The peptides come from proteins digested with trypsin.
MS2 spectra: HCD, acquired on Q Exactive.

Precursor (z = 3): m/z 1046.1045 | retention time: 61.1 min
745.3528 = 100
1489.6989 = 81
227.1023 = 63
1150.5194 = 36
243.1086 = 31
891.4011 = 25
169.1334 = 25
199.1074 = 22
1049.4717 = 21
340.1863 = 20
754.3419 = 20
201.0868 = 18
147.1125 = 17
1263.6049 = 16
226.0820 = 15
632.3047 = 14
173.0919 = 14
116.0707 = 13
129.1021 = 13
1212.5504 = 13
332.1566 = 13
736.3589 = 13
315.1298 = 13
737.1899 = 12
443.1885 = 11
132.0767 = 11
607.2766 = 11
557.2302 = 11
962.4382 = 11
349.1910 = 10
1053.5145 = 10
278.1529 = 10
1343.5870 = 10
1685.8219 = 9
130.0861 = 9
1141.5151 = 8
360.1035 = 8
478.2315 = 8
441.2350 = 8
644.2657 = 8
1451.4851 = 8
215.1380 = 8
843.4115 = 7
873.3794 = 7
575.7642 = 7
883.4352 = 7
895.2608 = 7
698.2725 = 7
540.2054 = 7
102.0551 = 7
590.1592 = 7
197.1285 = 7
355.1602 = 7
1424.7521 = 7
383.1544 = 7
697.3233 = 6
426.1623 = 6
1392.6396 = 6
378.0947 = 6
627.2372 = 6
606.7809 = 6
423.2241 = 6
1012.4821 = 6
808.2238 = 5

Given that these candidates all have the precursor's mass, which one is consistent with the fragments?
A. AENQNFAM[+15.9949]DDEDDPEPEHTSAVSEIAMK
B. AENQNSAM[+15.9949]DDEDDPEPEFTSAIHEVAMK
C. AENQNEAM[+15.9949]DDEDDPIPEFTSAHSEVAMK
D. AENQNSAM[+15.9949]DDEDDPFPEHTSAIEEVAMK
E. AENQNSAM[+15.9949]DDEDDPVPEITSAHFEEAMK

Result: E, AENQNSAM[+15.9949]DDEDDPVPEITSAHFEEAMK.

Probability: 0.99
Assignments: 745.35 y13(2+), 1489.70 y13, 227.10 internal-PE, 1150.52 y10, 243.11 internal-NQ, 891.40 y7, 169.13 internal-PV-CO, 199.11 internal-PE-CO, 1049.47 y9, 340.19 internal-PEI, 754.34 y6, 201.09 b2, 147.11 y1, 1263.60 y11, 632.30 y11(2+), 173.09 a2, 129.10 y1-H2O, 315.13 b3, 443.19 b4, 607.28 y5, 557.23 b5, 962.44 y8, 349.19 y3, 278.15 y2, 1685.82 y15, 130.09 y1-NH3, 360.10 internal-DDE, 478.23 y4, 441.24 internal-PEIT, 644.27 b6, 1451.49 b13, 215.14 internal-IT, 843.41 y15(2+), 575.76 y10(2+), 698.27 b7-NH3, 540.21 b5-NH3, 102.06 imm. E, 197.13 internal-PV, 426.16 b4-NH3, 1392.64 y12, 378.09 internal-M[+15.9949]DD, 627.24 b6-NH3, 423.22 internal-PVPE